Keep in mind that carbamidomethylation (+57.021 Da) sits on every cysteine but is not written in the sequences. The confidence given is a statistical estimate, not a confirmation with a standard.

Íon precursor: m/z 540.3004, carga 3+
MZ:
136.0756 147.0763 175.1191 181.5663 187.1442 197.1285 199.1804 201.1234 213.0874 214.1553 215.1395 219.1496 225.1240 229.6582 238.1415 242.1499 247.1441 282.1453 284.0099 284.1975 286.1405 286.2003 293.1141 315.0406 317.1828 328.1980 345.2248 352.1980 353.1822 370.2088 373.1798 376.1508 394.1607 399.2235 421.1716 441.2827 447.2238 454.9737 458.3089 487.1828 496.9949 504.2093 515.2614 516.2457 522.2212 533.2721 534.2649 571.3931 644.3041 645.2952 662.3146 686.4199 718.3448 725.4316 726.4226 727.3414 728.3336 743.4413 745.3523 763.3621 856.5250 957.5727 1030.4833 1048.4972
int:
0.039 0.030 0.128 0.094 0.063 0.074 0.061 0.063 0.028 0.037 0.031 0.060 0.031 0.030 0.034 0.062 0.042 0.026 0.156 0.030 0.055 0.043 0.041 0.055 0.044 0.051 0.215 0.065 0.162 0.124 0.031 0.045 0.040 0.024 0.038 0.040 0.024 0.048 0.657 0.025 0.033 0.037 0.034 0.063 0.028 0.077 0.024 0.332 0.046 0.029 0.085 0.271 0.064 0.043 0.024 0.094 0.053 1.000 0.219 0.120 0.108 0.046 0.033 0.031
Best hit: QLQYETLGDILK(ac)R [very high]
Molecular formula: C72H119N19O23 | Precursor mass error: +4.2 ppm | Share of listed intensity explained: 80% | Bond coverage: 11 of 12 | Organism: Saccharomyces cerevisiae | Neutral mass: 1617.879 Da | Order taken from the database: Q1-L2
Ions assigned: 136.0756 (Y immonium); 175.1191 (y1); 187.1442 (internal TL-CO); 197.1285 (internal TL-H2O); 214.1553 (a2); 215.1395 (internal TL); 225.1240 (b2-NH3); 229.6582 (y3²⁺); 242.1499 (b2); 284.1975 (internal LK(ac)); 286.1405 (internal LGD); 286.2003 (y4²⁺); 293.1141 (internal YE); 328.1980 (y2-NH3); 345.2248 (y2); 352.1980 (b3-H2O); 353.1822 (b3-NH3); 370.2088 (b3); 376.1508 (internal YET-H2O); 394.1607 (internal YET); 399.2235 (internal LGDI); 421.1716 (internal QYE); 441.2827 (y3-NH3); 458.3089 (y3); 515.2614 (b4-H2O); 516.2457 (b4-NH3); 522.2212 (internal QYET); 533.2721 (b4); 571.3931 (y4); 644.3041 (b5-H2O); 662.3146 (b5); 686.4199 (y5); 725.4316 (y6-H2O); 743.4413 (y6); 745.3523 (b6-H2O); 763.3621 (b6); 856.5250 (y7); 957.5727 (y8); 1030.4833 (b9-H2O); 1048.4972 (b9)

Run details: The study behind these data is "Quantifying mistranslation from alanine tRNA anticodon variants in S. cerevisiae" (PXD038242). The sample originates from Saccharomyces cerevisiae. Sample details: material: cells; medium: medium lacking leucine and uracil. Peptides were produced with trypsin as the protease. Run on Orbitrap Eclipse, fragmented with HCD.